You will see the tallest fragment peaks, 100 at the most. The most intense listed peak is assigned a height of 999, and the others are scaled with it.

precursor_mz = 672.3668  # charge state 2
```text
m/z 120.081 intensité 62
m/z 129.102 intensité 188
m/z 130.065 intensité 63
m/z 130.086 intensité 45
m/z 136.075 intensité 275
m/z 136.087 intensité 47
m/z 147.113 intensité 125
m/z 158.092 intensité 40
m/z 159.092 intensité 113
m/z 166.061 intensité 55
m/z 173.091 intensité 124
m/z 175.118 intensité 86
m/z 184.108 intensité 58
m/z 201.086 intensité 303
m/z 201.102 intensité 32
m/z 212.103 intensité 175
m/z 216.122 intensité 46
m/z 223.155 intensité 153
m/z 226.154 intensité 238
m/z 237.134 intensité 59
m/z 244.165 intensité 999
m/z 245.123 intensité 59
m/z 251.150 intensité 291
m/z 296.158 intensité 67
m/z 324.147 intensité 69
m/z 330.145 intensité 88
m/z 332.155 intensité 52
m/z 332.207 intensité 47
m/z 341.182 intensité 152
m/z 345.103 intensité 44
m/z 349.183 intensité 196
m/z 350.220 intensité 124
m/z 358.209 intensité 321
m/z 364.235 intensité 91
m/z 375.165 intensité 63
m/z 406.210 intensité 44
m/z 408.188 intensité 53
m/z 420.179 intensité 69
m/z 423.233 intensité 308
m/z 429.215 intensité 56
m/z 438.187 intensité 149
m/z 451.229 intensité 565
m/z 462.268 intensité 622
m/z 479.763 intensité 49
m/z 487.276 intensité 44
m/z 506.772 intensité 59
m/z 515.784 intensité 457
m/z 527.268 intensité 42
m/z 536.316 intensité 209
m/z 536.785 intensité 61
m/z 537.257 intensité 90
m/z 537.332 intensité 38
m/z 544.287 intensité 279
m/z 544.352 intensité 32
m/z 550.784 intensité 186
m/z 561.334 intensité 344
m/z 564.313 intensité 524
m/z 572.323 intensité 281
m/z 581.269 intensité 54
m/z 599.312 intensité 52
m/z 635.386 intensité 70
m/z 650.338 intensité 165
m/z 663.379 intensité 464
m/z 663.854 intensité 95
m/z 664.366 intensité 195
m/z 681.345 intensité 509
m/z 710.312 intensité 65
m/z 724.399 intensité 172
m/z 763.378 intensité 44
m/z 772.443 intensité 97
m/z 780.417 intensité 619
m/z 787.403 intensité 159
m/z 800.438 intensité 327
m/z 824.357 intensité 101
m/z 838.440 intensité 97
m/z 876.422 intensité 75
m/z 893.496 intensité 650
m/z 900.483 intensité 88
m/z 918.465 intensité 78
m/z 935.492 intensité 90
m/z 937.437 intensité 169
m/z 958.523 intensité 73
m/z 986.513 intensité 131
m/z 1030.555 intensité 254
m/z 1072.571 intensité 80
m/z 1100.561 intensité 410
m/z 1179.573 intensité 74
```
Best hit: AELHLVHWNPK, 99%
Backbone bonds with an ion: 9 of 10; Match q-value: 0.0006; Protein: Carbonic anhydrase 3 (Ca3, P16015); Position in protein: 116-126; Protein's organism: Mus musculus; Measured neutral mass: 1342.719 Da
Peak identities:
  129.102 y1-18
  130.086 y1-17
  147.113 y1
  159.092 immonium W
  173.091 a2
  184.108 int NP-28
  201.086 b2
  212.103 int NP
  223.155 int LH-28
  226.154 y2-18
  237.134 int VH
  244.165 y2
  251.150 int LH
  296.158 b3-18
  324.147 int HW
  350.220 int HLV
  358.209 y3
  364.235 int LHL
  423.233 a4
  438.187 int HWN
  451.229 b4
  487.276 int HLVH
  515.784 y8(2+)
  536.316 a5
  537.257 int VHWN
  544.287 y4
  550.784 b9(2+)
  564.313 b5
  572.323 y9(2+)
  599.312 b10(2+)
  635.386 a6
  663.379 b6
  663.854 precursor-17(2+)
  681.345 y5
  772.443 a7
  780.417 y6
  800.438 b7
  893.496 y7
  958.523 a8
  986.513 b8
  1030.555 y8
  1072.571 a9
  1100.561 b9

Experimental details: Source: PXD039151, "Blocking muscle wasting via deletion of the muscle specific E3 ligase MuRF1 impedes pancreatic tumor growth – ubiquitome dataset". Sample species: Mus musculus. Tibialis anterior muscles pooled per group (3-6 mice), proteins extracted and trypsin digested, diGly (K-ε-GG) peptides enriched with the PTMScan Ubiquitin Remnant Motif kit, LC-MS/MS on Orbitrap Fusion Lumos. Sample conditions: material: tibialis anterior muscle (pooled); extract: diGly (K-ε-GG) ubiquitin remnant peptide enrichment. Peptides were generated by digestion with trypsin. Setup: Orbitrap Fusion Lumos, HCD.